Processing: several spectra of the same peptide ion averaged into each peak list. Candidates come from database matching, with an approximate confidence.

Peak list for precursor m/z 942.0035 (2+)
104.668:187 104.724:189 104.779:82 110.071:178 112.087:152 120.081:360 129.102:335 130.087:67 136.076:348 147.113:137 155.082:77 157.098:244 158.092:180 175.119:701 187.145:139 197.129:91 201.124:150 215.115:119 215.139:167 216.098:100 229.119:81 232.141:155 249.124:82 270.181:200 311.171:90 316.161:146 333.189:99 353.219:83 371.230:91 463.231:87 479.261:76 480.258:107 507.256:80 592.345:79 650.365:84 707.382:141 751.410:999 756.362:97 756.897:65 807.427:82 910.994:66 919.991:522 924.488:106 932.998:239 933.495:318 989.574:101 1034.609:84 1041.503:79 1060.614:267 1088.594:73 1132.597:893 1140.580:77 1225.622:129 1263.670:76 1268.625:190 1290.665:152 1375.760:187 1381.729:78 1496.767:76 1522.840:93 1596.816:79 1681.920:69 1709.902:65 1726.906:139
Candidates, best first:
#1 GVLTNLGAVAVDTGIFTGR with a sodium ion in place of a proton (+21.982 Da) (unlocalised) - 99%
Organism: Escherichia coli
Marked peaks: 112.087 [immonium R-17] | 120.081 [immonium F] | 129.102 [a2] | 157.098 [b2] | 158.092 [y1-17] | 175.119 [y1] | 187.145 [internal-LT-28] | 197.129 [internal-LT-18] | 215.115 [y2-17] | 215.139 [internal-LT] | 216.098 [internal-TN] | 232.141 [y2] | 249.124 [internal-FT] | 270.181 [b3] | 316.161 [y3-17] | 333.189 [y3] | 353.219 [b4-18] | 371.230 [b4] | 463.231 [y4-17] | 480.258 [y4] | 650.365 [y6] | 751.410 [y7] | 756.897 [y15(2+)] | 807.427 [y16(2+)] | 932.998 [precursor-18(2+)] | 933.495 [precursor-17(2+)] | 1041.503 [y10-17] | 1132.597 [b12] | 1140.580 [y11-17] | 1268.625 [y13-17] | 1290.665 [b14] | 1596.816 [y16-17] | 1709.902 [y17-17] | 1726.906 [y17]

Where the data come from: Sample source (organism): Escherichia coli. Acquired with HCD fragmentation.